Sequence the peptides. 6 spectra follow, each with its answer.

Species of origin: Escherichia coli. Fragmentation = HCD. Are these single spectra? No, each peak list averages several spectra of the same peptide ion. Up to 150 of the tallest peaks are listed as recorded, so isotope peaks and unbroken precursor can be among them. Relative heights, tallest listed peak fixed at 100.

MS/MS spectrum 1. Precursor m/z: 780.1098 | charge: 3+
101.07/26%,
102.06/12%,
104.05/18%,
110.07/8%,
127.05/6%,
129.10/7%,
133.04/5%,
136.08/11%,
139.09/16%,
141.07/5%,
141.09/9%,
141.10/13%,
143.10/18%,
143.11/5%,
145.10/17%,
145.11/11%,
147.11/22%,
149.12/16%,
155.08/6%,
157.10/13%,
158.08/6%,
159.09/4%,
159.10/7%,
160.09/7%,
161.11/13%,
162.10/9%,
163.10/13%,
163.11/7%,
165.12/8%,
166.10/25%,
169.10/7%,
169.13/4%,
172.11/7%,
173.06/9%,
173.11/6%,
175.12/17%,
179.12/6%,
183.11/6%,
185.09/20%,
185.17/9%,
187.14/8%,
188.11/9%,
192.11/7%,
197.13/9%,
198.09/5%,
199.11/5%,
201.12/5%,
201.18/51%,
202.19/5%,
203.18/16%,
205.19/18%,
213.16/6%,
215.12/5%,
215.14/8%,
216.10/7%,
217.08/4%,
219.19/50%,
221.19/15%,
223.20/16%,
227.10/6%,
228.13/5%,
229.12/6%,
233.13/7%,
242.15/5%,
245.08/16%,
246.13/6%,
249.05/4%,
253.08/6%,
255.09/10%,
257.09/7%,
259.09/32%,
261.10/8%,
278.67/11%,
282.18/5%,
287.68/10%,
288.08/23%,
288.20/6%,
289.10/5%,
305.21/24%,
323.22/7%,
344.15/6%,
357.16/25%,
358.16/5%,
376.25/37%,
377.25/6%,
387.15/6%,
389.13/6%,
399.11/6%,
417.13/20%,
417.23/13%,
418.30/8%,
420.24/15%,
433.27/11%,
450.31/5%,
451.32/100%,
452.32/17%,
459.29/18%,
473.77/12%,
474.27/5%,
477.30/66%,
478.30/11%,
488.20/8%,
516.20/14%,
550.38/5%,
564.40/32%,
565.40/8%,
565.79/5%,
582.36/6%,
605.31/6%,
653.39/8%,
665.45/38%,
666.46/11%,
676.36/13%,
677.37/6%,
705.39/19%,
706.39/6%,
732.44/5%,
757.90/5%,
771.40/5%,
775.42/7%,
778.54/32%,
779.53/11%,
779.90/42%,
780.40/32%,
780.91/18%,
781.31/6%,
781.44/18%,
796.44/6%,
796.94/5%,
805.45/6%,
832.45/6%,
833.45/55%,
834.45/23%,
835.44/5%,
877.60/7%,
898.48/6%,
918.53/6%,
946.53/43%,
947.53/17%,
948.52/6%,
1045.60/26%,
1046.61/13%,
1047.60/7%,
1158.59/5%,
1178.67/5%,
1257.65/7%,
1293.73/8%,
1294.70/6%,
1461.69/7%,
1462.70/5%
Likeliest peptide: [iTRAQ8plex]-ATPMQLVN[Deamidated]GDEVLTLK[iTRAQ8plex]
How sure: secure
Molecular formula: C89[13C]14H176N24[15N]2O32S
Annotated peaks:
451.32: y1
564.40: y2
665.45: y3
877.60: y5
1293.73: y9
376.25: b1
477.30: b2
705.39: b4
833.45: b5
946.53: b6
1045.60: b7
459.29: b2-H2O
805.45: a5
918.53: a6
288.08: int N[Deamidated]GD
344.15: int DEV
357.16: int PMQ
387.15: int VN[Deamidated]GD
417.13: int N[Deamidated]GDE
101.07: imm. Q
102.06: imm. E
104.05: imm. M
305.21: intact tag
358.16: int PMQ 13C
377.25: b1 13C
452.32: y1 13C
478.30: b2 13C
565.40: y2 13C
666.46: y3 13C
706.39: b4 13C
834.45: b5 13C
947.53: b6 13C
948.52: b6 13C2
1046.61: b7 13C
1047.60: b7 13C2

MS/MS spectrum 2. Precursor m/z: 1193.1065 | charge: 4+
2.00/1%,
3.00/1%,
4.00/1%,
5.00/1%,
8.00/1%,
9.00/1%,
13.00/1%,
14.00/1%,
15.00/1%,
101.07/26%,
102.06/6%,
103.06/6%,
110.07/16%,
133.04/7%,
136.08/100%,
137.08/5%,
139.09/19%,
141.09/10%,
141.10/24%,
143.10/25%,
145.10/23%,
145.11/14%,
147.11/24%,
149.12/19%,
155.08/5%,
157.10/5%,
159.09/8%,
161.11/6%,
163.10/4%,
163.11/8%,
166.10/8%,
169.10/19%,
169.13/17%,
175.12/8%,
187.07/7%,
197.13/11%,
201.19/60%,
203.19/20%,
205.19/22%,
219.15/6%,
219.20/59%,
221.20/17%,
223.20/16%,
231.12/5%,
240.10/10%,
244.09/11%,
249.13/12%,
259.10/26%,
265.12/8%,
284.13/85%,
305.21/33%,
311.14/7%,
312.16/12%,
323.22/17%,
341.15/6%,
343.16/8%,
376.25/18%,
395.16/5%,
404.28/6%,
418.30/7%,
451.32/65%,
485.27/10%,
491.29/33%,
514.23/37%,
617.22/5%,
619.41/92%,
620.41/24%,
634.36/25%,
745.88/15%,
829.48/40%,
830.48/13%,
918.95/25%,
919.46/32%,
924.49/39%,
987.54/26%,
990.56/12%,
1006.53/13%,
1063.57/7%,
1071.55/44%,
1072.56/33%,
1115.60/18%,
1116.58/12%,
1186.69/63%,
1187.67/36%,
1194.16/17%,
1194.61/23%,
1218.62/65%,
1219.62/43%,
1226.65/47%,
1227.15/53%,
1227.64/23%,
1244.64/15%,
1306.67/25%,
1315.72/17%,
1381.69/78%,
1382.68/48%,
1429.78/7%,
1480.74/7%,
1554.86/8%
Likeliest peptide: [iTRAQ8plex]-ADAAPVSAQETYEQAAIQFDDQVDVVFQLEPVDQQPAK[iTRAQ8plex]
How sure: probable
Molecular formula: C197[13C]14H326N52[15N]2O71
Annotated peaks:
451.32: y1
619.41: y3
990.56: y6
1186.69: y8
1315.72: y9
376.25: b1
491.29: b2
829.48: b6
987.54: b8
1115.60: b9
1244.64: b10
1226.65: b10-H2O
1227.64: b10-NH3
312.16: int PVD
343.16: int DQV
101.07: imm. Q
102.06: imm. E
136.08: imm. Y
305.21: intact tag
137.08: imm. Y 13C
620.41: y3 13C
830.48: b6 13C
1187.67: y8 13C

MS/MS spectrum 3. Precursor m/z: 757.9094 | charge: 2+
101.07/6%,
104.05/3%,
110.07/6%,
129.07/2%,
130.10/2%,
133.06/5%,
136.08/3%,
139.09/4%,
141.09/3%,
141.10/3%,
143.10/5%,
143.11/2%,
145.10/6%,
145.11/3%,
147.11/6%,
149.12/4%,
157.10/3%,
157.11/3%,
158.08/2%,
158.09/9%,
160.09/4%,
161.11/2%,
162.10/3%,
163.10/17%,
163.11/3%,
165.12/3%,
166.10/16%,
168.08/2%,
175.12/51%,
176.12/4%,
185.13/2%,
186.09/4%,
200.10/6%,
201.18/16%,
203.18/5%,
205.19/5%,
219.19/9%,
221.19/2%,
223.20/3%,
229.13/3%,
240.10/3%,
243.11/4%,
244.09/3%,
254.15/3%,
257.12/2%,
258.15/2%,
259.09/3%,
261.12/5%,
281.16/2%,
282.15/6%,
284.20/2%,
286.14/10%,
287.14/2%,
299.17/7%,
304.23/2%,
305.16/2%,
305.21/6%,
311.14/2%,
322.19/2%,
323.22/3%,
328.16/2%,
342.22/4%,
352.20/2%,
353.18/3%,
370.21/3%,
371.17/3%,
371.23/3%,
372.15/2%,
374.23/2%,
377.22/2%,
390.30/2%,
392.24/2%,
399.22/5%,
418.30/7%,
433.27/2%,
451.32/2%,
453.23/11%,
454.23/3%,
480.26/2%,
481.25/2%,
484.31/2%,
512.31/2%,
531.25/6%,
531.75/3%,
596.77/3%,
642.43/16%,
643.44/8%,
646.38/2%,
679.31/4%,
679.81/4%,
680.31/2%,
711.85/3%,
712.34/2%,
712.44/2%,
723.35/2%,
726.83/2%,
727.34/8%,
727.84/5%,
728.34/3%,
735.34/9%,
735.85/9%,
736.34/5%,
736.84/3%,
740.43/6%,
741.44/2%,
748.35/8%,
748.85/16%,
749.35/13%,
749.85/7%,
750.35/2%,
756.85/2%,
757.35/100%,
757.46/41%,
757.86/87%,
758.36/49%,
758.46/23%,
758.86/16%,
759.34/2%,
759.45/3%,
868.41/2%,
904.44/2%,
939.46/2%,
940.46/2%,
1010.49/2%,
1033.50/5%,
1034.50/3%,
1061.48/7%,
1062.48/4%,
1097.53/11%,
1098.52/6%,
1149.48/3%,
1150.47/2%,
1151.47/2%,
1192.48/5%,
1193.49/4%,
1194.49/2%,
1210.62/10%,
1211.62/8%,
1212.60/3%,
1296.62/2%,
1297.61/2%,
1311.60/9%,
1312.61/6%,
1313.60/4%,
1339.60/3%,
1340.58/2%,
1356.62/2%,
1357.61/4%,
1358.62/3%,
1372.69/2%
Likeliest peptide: [iTRAQ8plex]-ISAASFQETTR
How sure: probable
Molecular formula: C58[13C]7H107N18[15N]O22
Annotated peaks:
175.12: y1
377.22: y3
868.41: y7
939.46: y8
1010.49: y9
1097.53: y10
418.30: b1
157.11: y1-H2O
158.09: y1-NH3
390.30: a1
101.07: imm. Q
305.21: intact tag
176.12: y1 13C
940.46: y8 13C
1098.52: y10 13C

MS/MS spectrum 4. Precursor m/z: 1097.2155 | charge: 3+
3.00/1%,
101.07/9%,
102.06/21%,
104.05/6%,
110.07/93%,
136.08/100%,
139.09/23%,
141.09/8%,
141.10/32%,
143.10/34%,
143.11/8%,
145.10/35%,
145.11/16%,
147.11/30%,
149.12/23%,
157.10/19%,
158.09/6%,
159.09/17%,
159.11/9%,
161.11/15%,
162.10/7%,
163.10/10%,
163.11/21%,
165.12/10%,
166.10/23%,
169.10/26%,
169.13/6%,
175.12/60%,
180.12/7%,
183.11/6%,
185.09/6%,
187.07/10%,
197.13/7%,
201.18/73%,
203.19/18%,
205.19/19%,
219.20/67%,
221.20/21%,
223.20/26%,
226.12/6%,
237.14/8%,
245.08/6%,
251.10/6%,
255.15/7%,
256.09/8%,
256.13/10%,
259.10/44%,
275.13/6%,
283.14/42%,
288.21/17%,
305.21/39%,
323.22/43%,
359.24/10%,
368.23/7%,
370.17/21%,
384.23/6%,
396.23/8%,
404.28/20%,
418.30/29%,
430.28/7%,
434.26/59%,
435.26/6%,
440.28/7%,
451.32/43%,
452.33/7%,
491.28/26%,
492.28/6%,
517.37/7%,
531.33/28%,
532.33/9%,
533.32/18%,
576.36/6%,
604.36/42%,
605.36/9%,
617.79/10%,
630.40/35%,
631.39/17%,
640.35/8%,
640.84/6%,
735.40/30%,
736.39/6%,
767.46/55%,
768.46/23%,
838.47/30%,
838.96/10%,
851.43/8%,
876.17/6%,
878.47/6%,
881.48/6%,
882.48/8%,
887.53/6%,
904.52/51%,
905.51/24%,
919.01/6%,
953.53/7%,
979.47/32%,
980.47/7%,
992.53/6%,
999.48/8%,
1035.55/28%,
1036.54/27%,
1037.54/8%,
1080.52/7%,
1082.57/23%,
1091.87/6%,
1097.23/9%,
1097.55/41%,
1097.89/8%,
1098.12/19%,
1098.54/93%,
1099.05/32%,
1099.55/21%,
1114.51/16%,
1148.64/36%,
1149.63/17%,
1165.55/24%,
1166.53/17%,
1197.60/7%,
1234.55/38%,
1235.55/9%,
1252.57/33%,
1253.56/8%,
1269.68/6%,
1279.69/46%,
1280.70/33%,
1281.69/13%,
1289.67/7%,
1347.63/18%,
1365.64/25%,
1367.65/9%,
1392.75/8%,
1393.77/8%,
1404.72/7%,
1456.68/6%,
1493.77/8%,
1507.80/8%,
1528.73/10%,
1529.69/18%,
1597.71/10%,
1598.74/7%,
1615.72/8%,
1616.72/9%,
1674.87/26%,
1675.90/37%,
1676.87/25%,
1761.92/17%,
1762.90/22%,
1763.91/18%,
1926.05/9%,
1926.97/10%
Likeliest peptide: [iTRAQ8plex]-EGIMDEGESLYSPANIMLMHHVTAALR
How sure: secure
Molecular formula: C135[13C]7H229N38[15N]O44S3
Annotated peaks:
175.12: y1
288.21: y2
359.24: y3
180.12: y3^2
430.28: y4
531.33: y5
630.40: y6
767.46: y7
384.23: y7^2
904.52: y8
1035.55: y9
1148.64: y10
1279.69: y11
640.35: y11^2
1392.75: y12
1674.87: y15
1761.92: y16
881.48: y16^2
434.26: b1
491.28: b2
604.36: b3
735.40: b4
979.47: b6
1165.55: b8
1252.57: b9
1365.64: b10
1528.73: b11
1615.72: b12
158.09: y1-NH3
1234.55: b9-H2O
1347.63: b10-H2O
1597.71: b12-H2O
576.36: a3
1097.23: parent^3
141.10: int PA-CO
157.10: int SP-CO
169.10: int PA
185.09: int SP
187.07: int EG
237.14: int HV
245.08: int DE
251.10: int YS
256.13: int SPA
275.13: int HH
283.14: int PAN
370.17: int SPAN
396.23: int PANI
102.06: imm. E
104.05: imm. M
110.07: imm. H
136.08: imm. Y
305.21: intact tag
435.26: b1 13C
492.28: b2 13C
532.33: y5 13C
605.36: b3 13C
631.39: y6 13C
640.84: y11^2 13C
768.46: y7 13C
905.51: y8 13C
980.47: b6 13C
1036.54: y9 13C
1037.54: y9 13C2
1149.63: y10 13C
1166.53: b8 13C
1235.55: b9-H2O 13C
1253.56: b9 13C
1280.70: y11 13C
1281.69: y11 13C2
1393.77: y12 13C
1598.74: b12-H2O 13C
1616.72: b12 13C
1762.90: y16 13C
1763.91: y16 13C2

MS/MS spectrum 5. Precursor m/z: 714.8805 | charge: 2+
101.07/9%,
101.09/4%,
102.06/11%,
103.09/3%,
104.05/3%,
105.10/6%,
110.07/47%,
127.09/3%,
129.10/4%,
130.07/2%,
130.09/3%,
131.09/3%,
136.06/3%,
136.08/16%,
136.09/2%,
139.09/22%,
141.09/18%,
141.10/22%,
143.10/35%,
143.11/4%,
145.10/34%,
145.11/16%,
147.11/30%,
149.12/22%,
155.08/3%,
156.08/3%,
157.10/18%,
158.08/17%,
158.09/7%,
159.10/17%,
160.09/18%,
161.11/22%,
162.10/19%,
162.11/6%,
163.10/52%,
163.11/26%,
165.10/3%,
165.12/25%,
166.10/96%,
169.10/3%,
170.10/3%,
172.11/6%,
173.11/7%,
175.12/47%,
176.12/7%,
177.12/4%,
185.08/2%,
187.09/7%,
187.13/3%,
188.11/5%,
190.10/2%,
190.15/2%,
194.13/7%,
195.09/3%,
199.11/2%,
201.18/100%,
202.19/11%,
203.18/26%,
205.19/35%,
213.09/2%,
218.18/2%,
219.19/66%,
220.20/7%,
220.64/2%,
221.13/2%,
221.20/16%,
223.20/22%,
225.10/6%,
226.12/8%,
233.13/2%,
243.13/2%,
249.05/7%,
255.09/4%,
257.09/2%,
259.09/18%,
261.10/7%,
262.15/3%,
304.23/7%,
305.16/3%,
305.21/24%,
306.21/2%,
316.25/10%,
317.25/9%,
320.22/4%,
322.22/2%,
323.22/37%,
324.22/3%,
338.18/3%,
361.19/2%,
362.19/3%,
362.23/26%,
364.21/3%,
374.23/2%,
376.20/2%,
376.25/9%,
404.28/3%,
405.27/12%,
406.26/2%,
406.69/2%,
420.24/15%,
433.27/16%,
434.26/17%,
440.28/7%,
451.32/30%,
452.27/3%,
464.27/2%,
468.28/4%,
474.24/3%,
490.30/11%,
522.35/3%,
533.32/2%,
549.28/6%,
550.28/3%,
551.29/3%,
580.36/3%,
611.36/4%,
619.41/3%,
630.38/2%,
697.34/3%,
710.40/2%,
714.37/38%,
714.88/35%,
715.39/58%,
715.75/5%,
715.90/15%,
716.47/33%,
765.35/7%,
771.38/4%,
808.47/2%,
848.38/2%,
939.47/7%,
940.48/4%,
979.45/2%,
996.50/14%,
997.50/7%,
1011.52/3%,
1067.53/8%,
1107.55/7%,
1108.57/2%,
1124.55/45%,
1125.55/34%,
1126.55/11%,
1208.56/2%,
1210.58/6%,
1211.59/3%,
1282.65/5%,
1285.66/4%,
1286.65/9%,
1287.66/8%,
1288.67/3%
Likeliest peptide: [iTRAQ8plex]-GAGPAGYSAAFR
How sure: probable
Molecular formula: C57[13C]7H97N18[15N]O18
Annotated peaks:
175.12: y1
464.27: y4
771.38: y7
939.47: y9
996.50: y10
1067.53: y11
362.23: b1
433.27: b2
490.30: b3
1107.55: b10
158.09: y1-NH3
305.16: y2-NH3
376.20: y3-NH3
697.34: y6-NH3
979.45: y10-NH3
405.27: a2
714.88: parent^2
136.08: imm. Y
305.21: intact tag
306.21: intact tag 13C
715.39: parent^2 13C
715.90: parent^2 13C2
940.48: y9 13C
997.50: y10 13C

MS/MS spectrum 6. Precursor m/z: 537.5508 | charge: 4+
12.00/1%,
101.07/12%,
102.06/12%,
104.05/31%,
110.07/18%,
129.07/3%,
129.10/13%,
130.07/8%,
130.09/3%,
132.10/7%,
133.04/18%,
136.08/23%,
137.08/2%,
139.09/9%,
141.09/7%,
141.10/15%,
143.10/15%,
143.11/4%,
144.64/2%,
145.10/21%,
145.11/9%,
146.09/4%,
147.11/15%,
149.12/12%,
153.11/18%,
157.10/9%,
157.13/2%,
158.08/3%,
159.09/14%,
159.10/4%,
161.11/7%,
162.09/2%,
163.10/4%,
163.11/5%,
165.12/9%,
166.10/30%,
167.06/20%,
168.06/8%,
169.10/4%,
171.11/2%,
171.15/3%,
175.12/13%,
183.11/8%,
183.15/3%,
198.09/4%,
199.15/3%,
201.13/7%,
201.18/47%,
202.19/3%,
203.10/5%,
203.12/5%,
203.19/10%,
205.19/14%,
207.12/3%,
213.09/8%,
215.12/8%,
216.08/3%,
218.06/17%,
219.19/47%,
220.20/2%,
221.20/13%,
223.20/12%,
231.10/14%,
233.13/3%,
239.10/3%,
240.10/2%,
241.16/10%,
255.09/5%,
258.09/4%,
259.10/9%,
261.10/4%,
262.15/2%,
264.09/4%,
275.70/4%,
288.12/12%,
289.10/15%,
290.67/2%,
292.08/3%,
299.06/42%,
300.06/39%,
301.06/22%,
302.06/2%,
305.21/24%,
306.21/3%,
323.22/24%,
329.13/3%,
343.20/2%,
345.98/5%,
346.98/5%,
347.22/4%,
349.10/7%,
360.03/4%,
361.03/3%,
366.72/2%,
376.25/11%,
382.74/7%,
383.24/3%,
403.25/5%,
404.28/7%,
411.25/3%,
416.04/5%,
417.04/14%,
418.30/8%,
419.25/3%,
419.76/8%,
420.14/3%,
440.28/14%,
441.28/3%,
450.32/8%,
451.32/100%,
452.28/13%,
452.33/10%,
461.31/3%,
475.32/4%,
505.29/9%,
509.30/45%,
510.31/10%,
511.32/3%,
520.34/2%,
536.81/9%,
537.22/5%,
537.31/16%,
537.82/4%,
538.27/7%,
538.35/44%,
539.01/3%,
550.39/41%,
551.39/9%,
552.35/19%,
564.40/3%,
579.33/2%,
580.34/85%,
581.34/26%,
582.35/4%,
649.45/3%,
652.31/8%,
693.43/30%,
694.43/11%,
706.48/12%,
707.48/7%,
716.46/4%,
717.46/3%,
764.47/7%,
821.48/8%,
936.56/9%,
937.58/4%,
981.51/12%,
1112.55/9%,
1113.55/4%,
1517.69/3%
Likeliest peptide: [iTRAQ8plex]-FGAIAGC[Carbamidomethyl]MVTEGVVK[iTRAQ8plex]
How sure: secure
Molecular formula: C81[13C]14H159N23[15N]2O26S2
Annotated peaks:
451.32: y1
550.39: y2
275.70: y2^2
649.45: y3
706.48: y4
936.56: y6
452.28: b1
509.30: b2
580.34: b3
693.43: b4
764.47: b5
821.48: b6
981.51: b7
1112.55: b8
552.35: a3
288.12: int TEG
289.10: int AGC[Carbamidomethyl]
349.10: int GC[Carbamidomethyl]M
420.14: int AGC[Carbamidomethyl]M
102.06: imm. E
104.05: imm. M
133.04: imm. C(cam)
305.21: intact tag
306.21: intact tag 13C
452.33: y1 13C
510.31: b2 13C
511.32: b2 13C2
551.39: y2 13C
581.34: b3 13C
582.35: b3 13C2
694.43: b4 13C
707.48: y4 13C
937.58: y6 13C
1113.55: b8 13C